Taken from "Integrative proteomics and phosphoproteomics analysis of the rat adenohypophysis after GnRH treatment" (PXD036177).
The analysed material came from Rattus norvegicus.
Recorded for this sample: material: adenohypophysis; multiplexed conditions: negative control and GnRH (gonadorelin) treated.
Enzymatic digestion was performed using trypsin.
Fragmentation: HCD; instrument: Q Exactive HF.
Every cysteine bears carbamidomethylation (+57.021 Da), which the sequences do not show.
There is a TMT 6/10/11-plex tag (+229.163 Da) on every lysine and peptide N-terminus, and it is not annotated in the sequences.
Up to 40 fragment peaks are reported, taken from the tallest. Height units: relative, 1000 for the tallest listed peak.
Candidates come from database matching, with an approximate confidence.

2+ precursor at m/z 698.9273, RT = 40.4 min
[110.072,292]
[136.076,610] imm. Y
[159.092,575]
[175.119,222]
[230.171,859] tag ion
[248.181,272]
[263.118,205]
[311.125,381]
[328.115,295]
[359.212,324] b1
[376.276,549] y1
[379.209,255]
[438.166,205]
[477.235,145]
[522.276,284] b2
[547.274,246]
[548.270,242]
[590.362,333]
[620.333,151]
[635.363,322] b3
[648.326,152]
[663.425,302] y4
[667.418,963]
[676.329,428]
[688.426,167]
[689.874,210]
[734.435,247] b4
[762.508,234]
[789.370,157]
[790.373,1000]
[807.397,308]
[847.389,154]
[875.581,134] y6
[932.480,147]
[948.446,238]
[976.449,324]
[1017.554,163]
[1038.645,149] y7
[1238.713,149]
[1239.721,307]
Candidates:
1. EYIVSSLK, 99%
Modifications: only the fixed ones; Formula: C59[13C]8H111N11[15N]2O18; Error: +1.5 ppm; Intensity explained: 30%; Bonds covered: 5 of 7; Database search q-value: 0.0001